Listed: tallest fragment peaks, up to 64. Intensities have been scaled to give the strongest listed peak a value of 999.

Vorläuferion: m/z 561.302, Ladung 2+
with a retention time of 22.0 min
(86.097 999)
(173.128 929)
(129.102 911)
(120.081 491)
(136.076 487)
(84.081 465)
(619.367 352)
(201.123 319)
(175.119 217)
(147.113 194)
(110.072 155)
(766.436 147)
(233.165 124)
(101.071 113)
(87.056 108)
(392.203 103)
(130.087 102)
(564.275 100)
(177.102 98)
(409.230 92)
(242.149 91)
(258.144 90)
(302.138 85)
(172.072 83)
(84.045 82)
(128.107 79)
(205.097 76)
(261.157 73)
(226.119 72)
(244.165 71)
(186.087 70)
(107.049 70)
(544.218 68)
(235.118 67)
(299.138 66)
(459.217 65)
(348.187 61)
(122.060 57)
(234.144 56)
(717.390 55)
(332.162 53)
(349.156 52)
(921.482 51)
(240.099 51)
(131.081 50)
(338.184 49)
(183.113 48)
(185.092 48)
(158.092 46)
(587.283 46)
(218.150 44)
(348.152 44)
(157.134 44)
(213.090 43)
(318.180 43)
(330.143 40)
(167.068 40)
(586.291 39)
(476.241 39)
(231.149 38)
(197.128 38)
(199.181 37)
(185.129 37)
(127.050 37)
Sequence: SLGFLQQSNK (confidence 99%)
Mods: none
Molecular formula: C49H80N14O16
Backbone bonds with an ion: 7 of 9
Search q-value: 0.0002
Protein's organism: Saccharomyces cerevisiae
Measured neutral mass: 1120.589 Da
Residues whose order the peaks leave open: S1-L2, L5-Q6
Fragment matches: 84.05 immonium Q-NH3, 84.08 immonium K-NH3, 86.10 immonium L/I, 87.06 immonium N, 101.07 immonium Q, 120.08 immonium F, 129.10 y1-H2O, 130.09 y1-NH3, 147.11 y1, 173.13 a2, 177.10 int(GF-CO), 183.11 b2-H2O, 201.12 b2, 205.10 int(GF), 242.15 int(LQ), 258.14 b3, 261.16 y2, 318.18 int(LGF), 330.14 int(QSN), 348.19 y3, 459.22 y4-NH3, 476.24 y4, 586.29 y5-H2O, 587.28 y5-NH3, 717.39 y6, 921.48 y8

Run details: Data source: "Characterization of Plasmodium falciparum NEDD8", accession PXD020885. The sample is from Saccharomyces cerevisiae. The proteins underwent trypsin digestion. For these measurements the instrument was Q Exactive HF and fragmentation was done by HCD.